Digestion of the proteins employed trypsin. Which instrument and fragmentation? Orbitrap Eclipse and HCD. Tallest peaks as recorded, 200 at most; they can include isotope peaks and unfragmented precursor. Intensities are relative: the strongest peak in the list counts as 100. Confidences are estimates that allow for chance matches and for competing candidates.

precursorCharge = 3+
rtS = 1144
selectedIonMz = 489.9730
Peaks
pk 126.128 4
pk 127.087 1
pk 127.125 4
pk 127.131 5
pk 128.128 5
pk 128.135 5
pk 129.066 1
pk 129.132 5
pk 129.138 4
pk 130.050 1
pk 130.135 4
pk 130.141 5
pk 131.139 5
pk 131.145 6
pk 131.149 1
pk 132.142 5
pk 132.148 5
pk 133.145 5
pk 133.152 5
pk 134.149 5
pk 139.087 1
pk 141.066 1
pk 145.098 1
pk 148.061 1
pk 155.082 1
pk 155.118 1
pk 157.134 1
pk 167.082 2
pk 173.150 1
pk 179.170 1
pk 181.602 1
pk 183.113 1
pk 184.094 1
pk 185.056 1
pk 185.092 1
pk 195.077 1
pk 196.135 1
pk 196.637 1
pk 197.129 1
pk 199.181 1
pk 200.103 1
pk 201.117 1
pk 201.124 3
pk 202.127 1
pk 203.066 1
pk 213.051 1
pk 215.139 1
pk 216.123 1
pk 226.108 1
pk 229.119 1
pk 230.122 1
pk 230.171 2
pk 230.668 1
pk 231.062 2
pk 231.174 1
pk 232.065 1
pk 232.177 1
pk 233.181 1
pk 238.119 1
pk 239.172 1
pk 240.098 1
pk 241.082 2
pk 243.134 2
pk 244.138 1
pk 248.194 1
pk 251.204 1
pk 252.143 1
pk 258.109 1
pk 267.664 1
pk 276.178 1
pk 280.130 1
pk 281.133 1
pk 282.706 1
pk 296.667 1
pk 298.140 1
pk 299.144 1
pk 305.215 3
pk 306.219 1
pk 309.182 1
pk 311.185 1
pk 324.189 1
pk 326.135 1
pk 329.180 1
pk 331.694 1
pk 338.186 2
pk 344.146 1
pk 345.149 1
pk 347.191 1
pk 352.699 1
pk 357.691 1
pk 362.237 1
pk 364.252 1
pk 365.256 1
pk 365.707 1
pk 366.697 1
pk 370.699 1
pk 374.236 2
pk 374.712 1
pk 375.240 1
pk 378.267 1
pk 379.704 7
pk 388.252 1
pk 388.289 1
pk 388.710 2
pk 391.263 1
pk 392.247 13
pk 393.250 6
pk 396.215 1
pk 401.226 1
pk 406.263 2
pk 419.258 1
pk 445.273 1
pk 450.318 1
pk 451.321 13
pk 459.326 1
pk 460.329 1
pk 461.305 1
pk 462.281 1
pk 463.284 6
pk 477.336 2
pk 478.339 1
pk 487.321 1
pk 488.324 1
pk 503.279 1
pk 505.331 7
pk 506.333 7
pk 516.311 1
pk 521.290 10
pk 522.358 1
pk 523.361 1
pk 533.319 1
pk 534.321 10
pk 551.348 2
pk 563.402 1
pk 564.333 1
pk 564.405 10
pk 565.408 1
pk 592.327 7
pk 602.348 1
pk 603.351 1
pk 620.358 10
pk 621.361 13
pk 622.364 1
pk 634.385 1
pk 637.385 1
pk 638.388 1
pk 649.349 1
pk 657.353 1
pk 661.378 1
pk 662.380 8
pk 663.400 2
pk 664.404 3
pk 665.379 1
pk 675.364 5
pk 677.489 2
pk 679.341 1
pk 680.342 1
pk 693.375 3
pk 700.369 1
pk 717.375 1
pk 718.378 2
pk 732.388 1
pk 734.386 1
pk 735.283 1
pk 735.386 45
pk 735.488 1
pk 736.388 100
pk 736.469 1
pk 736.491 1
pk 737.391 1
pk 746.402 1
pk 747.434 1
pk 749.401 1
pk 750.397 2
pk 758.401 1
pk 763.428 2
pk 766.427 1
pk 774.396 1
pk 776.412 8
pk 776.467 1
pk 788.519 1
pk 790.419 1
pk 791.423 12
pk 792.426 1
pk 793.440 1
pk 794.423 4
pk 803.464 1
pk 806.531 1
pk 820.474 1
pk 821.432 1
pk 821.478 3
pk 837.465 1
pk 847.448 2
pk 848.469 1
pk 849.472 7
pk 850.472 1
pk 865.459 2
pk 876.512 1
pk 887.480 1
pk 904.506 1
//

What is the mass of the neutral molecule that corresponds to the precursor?
It is 1466.897 Da, since (m/z − 1.00728) × 3 gives that value.

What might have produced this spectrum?
(tmtpro)-TGAQELLK(tmtpro) (confidence 99%)

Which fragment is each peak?
* 451.321 = y1
* 564.405 = y2
* 282.706 = y2++
* 677.489 = y3
* 806.531 = y4
* 406.263 = b1
* 463.284 = b2
* 534.321 = b3
* 662.380 = b4
* 791.423 = b5
* 904.506 = b6
* 788.519 = y4-H2O
* 445.273 = b2-H2O
* 516.311 = b3-H2O
* 774.396 = b5-NH3
* 887.480 = b6-NH3
* 378.267 = a1
* 634.385 = a4
* 763.428 = a5
* 876.512 = a6
* 305.215 = whole tag
* 126.128 = reporter ion
* 127.125 = reporter ion
* 127.131 = reporter ion
* 128.128 = reporter ion
* 128.135 = reporter ion
* 129.132 = reporter ion
* 129.138 = reporter ion
* 130.135 = reporter ion
* 130.141 = reporter ion
* 131.139 = reporter ion
* 131.145 = reporter ion
* 131.149 = reporter ion
* 132.142 = reporter ion
* 132.148 = reporter ion
* 133.145 = reporter ion
* 133.152 = reporter ion
* 134.149 = reporter ion
* 306.219 = whole tag M+1
* 565.408 = y2 M+1
* 792.426 = b5 M+1

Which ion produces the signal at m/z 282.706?
The peak at m/z 282.706 is the ion y2++, which here means the last 2 residues (LK), charge 2+.

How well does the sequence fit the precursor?
The error is +1.2 ppm, given a calculated m/z of 489.9724.